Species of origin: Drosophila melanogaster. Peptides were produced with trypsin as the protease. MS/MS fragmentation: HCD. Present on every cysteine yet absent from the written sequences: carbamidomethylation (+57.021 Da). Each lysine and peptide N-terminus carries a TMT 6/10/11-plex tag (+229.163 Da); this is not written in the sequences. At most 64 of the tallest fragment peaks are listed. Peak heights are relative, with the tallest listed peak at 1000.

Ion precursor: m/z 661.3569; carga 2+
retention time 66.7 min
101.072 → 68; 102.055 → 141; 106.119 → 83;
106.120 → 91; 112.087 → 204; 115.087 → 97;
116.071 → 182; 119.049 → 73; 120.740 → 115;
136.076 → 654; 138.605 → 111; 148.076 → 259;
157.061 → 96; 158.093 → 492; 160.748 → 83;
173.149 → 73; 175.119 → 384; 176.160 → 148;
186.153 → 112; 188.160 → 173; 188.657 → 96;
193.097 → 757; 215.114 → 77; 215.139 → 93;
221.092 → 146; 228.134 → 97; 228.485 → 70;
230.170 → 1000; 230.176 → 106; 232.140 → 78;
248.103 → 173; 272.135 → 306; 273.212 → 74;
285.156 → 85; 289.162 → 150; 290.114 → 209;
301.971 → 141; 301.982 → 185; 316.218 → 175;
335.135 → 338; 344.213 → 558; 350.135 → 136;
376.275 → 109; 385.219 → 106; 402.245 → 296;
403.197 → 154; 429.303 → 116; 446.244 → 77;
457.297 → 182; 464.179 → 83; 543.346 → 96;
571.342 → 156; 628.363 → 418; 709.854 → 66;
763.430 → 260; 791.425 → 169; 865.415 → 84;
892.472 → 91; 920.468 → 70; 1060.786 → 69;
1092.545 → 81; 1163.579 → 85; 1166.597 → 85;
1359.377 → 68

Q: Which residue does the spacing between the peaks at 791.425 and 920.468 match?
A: The residue mass of glutamate (E) is 129.043, which matches the gap of 129.043.

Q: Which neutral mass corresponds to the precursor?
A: 1320.699 Da [(m/z − 1.00728) × 2].

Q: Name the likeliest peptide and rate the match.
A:
#1 NLNGYEIGGR 99%

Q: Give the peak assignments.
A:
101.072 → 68 none; 102.055 → 141 E immonium; 106.119 → 83 none;
106.120 → 91 none; 112.087 → 204 R-NH3 immonium; 115.087 → 97 none;
116.071 → 182 none; 119.049 → 73 none; 120.740 → 115 none;
136.076 → 654 Y immonium; 138.605 → 111 none; 148.076 → 259 none;
157.061 → 96 none; 158.093 → 492 y1-NH3; 160.748 → 83 none;
173.149 → 73 none; 175.119 → 384 y1; 176.160 → 148 none;
186.153 → 112 none; 188.160 → 173 none; 188.657 → 96 none;
193.097 → 757 none; 215.114 → 77 y2-NH3; 215.139 → 93 none;
221.092 → 146 none; 228.134 → 97 int(IGG); 228.485 → 70 none;
230.170 → 1000 intact tag; 230.176 → 106 none; 232.140 → 78 y2;
248.103 → 173 none; 272.135 → 306 y3-NH3; 273.212 → 74 none;
285.156 → 85 int(LNG); 289.162 → 150 y3; 290.114 → 209 none;
301.971 → 141 none; 301.982 → 185 none; 316.218 → 175 a1;
335.135 → 338 int(NGY); 344.213 → 558 b1; 350.135 → 136 int(GYE);
376.275 → 109 none; 385.219 → 106 y4-NH3; 402.245 → 296 y4;
403.197 → 154 none; 429.303 → 116 a2; 446.244 → 77 none;
457.297 → 182 b2; 464.179 → 83 int(NGYE); 543.346 → 96 a3;
571.342 → 156 b3; 628.363 → 418 b4; 709.854 → 66 none;
763.430 → 260 a5; 791.425 → 169 b5; 865.415 → 84 y8;
892.472 → 91 a6; 920.468 → 70 b6; 1060.786 → 69 none;
1092.545 → 81 none; 1163.579 → 85 none; 1166.597 → 85 none;
1359.377 → 68 none

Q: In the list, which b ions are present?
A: b1, b2, b3, b4, b5 and b6.

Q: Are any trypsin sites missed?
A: Zero missed sites.

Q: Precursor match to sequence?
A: With a calculated m/z of 661.3567, the error comes to +0.3 ppm.

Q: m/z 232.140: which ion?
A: The peak at m/z 232.140 is the ion y2, which here means the last 2 residues (GR), charge 1+.